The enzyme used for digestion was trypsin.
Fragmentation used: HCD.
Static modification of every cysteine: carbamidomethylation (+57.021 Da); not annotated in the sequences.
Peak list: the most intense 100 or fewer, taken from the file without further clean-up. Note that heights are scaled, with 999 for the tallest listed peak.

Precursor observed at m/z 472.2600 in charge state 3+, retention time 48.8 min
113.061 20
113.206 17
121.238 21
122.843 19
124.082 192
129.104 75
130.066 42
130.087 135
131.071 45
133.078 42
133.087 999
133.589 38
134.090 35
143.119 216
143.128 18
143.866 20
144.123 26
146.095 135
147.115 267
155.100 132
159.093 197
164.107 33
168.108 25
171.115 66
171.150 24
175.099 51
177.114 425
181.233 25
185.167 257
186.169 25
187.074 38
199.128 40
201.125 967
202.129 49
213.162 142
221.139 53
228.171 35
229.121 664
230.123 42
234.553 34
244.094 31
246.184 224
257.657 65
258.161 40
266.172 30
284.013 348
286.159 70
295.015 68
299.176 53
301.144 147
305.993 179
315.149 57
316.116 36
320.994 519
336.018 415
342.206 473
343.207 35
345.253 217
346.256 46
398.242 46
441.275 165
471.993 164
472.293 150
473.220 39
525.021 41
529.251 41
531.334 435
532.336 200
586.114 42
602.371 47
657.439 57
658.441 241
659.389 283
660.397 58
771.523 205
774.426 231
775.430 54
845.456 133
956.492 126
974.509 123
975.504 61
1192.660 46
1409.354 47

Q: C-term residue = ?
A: Lysine (K)

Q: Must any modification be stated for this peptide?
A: Modifications to report: none.

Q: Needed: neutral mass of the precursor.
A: In daltons, 1413.758, from (m/z − 1.00728) × 3.

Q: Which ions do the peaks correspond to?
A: 129.104 is y1-H2O, 130.087 is y1-NH3, 147.115 is y1, 159.093 is imm(W), 185.167 is internal LV-CO, 186.169 is internal LV-CO iso1, 187.074 is internal AD, 201.125 is a2, 202.129 is a2 iso1, 213.162 is internal LV, 228.171 is y2-H2O, 229.121 is b2, 230.123 is b2 iso1, 244.094 is internal ADG, 246.184 is y2, 257.657 is y4-NH3(2+), 258.161 is internal WV-CO, 266.172 is y4(2+), 286.159 is internal WV, 315.149 is internal GAW, 316.116 is internal EAD, 342.206 is b3, 343.207 is b3 iso1, 345.253 is y3, 346.256 is y3 iso1, 441.275 is b4, 531.334 is y4, 532.336 is y4 iso1, 602.371 is y5, 659.389 is y6, 660.397 is y6 iso1, 774.426 is y7, 775.430 is y7 iso1, 845.456 is y8, 956.492 is y9-H2O, 974.509 is y9, 975.504 is y9 iso1

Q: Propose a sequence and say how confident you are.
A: {"DILVEADGAWVVK": "confident"}

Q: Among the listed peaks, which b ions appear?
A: b2, b3 and b4.

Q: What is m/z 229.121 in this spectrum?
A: m/z 229.121 is identified as b2, representing the first 2 residues (DI), charge 1+.

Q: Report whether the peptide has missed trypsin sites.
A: Zero missed sites.